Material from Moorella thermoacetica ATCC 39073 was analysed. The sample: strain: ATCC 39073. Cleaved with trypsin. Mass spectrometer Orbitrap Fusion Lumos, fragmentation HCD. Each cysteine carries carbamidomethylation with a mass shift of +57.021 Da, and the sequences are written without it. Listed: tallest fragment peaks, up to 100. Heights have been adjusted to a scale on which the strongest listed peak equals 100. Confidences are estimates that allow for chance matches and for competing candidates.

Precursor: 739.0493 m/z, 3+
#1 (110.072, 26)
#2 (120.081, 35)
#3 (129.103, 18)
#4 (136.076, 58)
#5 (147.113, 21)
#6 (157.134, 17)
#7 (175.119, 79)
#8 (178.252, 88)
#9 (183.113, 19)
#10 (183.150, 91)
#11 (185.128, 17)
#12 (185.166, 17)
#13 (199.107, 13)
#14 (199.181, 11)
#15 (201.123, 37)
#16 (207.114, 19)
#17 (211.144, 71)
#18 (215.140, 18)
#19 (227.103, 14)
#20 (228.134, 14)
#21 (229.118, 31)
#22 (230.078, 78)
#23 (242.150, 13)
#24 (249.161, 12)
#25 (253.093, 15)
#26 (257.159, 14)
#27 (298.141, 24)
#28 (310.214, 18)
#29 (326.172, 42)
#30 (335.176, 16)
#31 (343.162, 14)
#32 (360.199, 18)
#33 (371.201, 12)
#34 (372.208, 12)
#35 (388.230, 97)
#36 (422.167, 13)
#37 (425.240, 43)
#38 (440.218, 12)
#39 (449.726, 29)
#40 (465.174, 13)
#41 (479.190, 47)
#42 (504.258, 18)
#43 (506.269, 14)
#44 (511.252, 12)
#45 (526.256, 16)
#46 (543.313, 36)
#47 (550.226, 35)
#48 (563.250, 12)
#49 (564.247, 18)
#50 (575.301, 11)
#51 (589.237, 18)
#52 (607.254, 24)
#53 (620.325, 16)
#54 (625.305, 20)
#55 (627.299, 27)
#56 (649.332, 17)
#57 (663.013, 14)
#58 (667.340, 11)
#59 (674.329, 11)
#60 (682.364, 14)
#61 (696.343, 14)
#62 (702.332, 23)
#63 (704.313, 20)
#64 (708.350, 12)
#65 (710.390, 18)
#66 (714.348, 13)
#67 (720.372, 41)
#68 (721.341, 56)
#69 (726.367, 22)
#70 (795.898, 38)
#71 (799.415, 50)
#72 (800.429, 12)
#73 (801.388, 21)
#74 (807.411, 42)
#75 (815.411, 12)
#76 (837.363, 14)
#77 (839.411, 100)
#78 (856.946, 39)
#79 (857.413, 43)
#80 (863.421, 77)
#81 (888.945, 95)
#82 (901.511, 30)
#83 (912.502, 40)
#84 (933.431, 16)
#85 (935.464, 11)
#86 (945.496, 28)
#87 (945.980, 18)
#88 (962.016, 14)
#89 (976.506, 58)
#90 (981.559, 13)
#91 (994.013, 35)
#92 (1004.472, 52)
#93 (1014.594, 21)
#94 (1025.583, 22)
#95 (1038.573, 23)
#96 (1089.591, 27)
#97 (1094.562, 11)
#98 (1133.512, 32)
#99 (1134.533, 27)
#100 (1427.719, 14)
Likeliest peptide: IDPLVSYGGSHLIGWM(ox)LANR
Estimated confidence: 99%
Other candidates: none found
Formula: C100H155N27O28S
Intensity explained: 35%
Cleavages seen: 12 of 19
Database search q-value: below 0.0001
Measured neutral mass: 2214.126 Da
Order not shown by the fragments: I1-D2, G8-H11, G14-W15, M16-L17, A18-N19
Labelled peaks: 175.119 is y1, 360.199 is y3, 620.325 is y5, 863.421 is y7, 976.506 is y8, 1089.591 is y9, 1427.719 is y13, 795.898 is y14++, 839.411 is y15++, 888.945 is y16++, 945.496 is y17++, 994.013 is y18++, 663.013 is y18+++, 229.118 is b2, 326.172 is b3, 912.502 is y8-CH4SO, 807.411 is y15-CH4SO++, 856.946 is y16-CH4SO++, 962.016 is y18-CH4SO++, 201.123 is a2, 310.214 is PLV internal, 425.240 is DPLV internal, 110.072 is imm(H), 136.076 is imm(Y)